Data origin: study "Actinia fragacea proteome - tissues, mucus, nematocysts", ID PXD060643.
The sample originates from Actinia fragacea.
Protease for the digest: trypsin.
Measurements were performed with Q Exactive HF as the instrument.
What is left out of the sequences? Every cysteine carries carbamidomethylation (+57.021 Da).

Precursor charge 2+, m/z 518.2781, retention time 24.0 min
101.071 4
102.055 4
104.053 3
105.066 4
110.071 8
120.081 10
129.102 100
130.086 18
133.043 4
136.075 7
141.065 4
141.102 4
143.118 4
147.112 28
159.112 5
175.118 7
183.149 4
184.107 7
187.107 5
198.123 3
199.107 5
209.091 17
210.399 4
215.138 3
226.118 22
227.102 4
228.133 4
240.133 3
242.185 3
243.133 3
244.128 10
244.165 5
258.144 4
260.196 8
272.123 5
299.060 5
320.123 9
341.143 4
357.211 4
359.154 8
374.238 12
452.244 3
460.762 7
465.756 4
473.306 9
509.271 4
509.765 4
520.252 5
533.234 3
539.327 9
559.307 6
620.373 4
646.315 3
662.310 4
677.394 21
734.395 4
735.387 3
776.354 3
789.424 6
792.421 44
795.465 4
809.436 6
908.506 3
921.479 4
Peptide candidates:
#1 DKDGFVNLK	99%
PTMs: none; Error: +1.9 ppm; Matched intensity: 65%; Cleavages seen: 8 of 8; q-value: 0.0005; Measured neutral mass: 1034.542 Da; Order not fixed by the main ion series: none
Peaks accounted for:
- y1-H2O, 129.102
- y7, 792.421
- y1, 147.112
- b2-H2O, 226.118
- y6, 677.394
- y1-NH3, 130.086
- y3, 374.238
- immonium F, 120.081
- b2, 244.128
- y4, 473.306
- internal DGF, 320.123
- y2, 260.196
- b3, 359.154
- y8 2+, 460.762
- internal NL, 228.133
- y3-NH3, 357.211
- b2-NH3, 227.102
- b3-H2O, 341.143
- prec-NH3 2+, 509.765
- prec-H2O 2+, 509.271
- b6, 662.310
- y5, 620.373
- y2-H2O, 242.185
- b7, 776.354
- y8-NH3 2+, 452.244